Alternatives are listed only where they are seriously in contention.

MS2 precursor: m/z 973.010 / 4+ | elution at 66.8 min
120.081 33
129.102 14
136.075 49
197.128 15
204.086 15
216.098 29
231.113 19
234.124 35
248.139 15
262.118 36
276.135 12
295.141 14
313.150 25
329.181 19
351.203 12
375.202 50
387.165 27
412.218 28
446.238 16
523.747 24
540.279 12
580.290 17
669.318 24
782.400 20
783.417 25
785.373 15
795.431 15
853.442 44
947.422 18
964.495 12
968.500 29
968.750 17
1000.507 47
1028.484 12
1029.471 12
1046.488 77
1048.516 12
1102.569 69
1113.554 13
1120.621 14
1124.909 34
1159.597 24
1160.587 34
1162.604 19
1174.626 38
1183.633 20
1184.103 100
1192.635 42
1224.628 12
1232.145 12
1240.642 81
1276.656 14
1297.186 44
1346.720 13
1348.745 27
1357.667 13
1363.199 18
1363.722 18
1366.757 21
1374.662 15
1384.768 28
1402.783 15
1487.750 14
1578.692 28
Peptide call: NFLAGSQDNVISQIPSQVQELAFPGSAQAVEK[+162.0528]LLK
ID confidence: very low
Matched peaks: 1046.49 b10, 375.20 b3, 1192.64 y21-H2O²⁺, 262.12 b2, 234.12 a2, 120.08 F immonium, 968.50 prec-H2O⁴⁺, 216.10 internal AGS, 1384.77 y12-H2O, 412.22 internal PSQV, 313.15 internal PSQ, 669.32 internal PSQVQE, 329.18 internal ISQ, 947.42 b9, 968.75 prec-NH3⁴⁺, 446.24 b4, 1374.66 b13, 1402.78 y12, 1487.75 b14, 295.14 internal PSQ-H2O, 129.10 y1-H2O, 1028.48 b10-H2O, 1029.47 b10-NH3, 540.28 internal PSQVQ

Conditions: The sample: organism: Glycine max; material: soybean protein isolate; extract: alkaline extraction, acid precipitation, soluble at pH 7.2, ultrafiltration 3 kDa. Protease: trypsin. Instrument: Orbitrap Exploris 480 (fragmentation by HCD).